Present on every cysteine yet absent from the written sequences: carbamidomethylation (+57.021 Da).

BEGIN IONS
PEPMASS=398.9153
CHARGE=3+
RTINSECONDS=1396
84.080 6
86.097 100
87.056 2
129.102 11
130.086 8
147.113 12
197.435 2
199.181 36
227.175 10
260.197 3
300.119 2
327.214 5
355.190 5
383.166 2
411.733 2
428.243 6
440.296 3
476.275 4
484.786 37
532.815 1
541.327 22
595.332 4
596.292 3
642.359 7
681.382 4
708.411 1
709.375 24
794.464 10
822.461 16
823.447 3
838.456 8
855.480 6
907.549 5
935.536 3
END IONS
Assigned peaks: imm(K-NH3) = 84.080; imm(L/I) = 86.097; imm(N) = 87.056; y1-H2O = 129.102; y1-NH3 = 130.086; y1 = 147.113; a2 = 199.181; b2 = 227.175; y2 = 260.197; int LGR = 327.214; int PGNN = 383.166; y8++ = 428.243; int LLGR = 440.296; y9-NH3++ = 476.275; y9++ = 484.786; y10-NH3++ = 532.815; y10++ = 541.327; y6 = 642.359; y8-NH3 = 838.456; y8 = 855.480; a9 = 907.549; b9 = 935.536
Match: ILLGRPGNNLK, near certain, 99%
PTMs: none; Elemental formula: C53H95N17O14; Calculated monoisotopic mass: 1193.7244 Da; Cleavages seen: 6 of 10; From protein: Obg-like ATPase 1 (SMACR_04940, A0A8S8ZFH1); Location: 219-229; Protein's organism: Sordaria macrospora; Observed mass: 1193.724 Da

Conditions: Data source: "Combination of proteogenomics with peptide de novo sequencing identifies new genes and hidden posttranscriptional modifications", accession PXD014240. The sample was taken from Sordaria macrospora. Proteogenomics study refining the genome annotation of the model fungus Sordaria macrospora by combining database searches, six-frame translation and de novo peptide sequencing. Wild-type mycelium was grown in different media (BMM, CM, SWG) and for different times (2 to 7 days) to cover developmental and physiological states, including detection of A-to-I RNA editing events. Conditions of this sample: strain: R19027 (wild type); genotype: wild type; genome: PRJNA391581; material: mycelium; time: 7 days; medium: BMM liquid medium; method: trypsin digestion, pH 8. Proteins were digested with trypsin.